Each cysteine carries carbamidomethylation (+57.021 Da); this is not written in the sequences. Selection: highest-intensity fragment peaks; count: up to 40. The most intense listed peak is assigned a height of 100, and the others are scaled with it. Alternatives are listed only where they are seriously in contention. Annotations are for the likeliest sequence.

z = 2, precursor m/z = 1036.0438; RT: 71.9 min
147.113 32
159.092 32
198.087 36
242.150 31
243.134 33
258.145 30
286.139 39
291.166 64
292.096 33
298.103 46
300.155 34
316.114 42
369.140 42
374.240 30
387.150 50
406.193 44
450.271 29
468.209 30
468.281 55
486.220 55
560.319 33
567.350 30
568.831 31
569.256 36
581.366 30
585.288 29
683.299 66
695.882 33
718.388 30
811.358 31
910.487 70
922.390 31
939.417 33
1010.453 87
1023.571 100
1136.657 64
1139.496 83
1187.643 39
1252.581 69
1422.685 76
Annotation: y1 at 147.11; imm(W) at 159.09; y2-NH3 at 258.15; DAV internal at 286.14; b3-H2O at 298.10; ADL internal at 300.16; b3 at 316.11; b4-H2O at 369.14; y3 at 374.24; b4 at 387.15; b5-H2O at 468.21; b5 at 486.22; y4 at 560.32; b6 at 585.29; y6 at 718.39; y11 at 1187.64
Sequences that fit:
* EADAVVADLGEVLASAWVQK [highly likely]
Matched intensity: 33%
Protein: Topoisomerase II (VSAL_I1386, B6EKI5)
Protein's organism: Aliivibrio salmonicida

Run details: Sample organism: Aliivibrio salmonicida LFI1238. Protease for the digest: trypsin. Acquired on Q Exactive with HCD.